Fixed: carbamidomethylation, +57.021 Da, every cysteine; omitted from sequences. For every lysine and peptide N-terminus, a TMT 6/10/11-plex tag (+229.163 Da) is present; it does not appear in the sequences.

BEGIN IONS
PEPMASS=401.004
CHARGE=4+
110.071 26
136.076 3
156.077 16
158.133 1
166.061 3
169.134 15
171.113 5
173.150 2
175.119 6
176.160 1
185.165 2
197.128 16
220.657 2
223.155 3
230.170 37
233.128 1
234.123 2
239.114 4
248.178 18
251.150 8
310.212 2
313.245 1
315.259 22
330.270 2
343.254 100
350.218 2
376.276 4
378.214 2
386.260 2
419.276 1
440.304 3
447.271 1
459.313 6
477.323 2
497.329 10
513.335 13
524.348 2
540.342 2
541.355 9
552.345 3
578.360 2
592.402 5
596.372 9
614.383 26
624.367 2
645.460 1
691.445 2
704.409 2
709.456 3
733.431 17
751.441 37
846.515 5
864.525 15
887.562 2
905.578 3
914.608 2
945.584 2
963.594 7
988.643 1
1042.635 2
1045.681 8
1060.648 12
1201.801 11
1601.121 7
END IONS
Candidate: IPTPVIHTKH (prob. 0.99)
PTMs: only the fixed ones
Chemical formula: C69[13C]8H127N17[15N]2O17
Monoisotopic mass: 1599.9866 Da
Explained intensity: 77%
Cleavages seen: 9 of 9
Protein: Creatine kinase U-type, mitochondrial (CKMT1A, P12532)
Residues whose order the peaks leave open: none
Assignments:
343.254 b1
230.170 intact tag
751.441 y4
110.071 Imm-H
614.383 y3
315.259 a1
733.431 y4-H2O
197.128 internal PV
156.077 y1
864.525 y5
169.134 internal PV-CO
513.335 y2
1060.648 y7
541.355 b3
596.372 y3-H2O
251.150 y4 3+
963.594 y6
459.313 internal TK
846.515 y5-H2O
239.114 internal HT
709.456 internal IHTK
905.578 internal PVIHTK
440.304 b2
945.584 y6-H2O
350.218 internal VIH
1042.635 y7-H2O
310.212 internal PVI
447.271 internal PVIH

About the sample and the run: Species of origin: Homo sapiens. Sample details: material: esophageal biopsy; multiplexed: Barrett's esophagus, paired adjacent normal and non-Barrett's control biopsies. The proteins underwent trypsin digestion. MS instrument: Q Exactive HF-X. Fragment m/z values are singly charged equivalents where a charge could be assigned, and as recorded otherwise.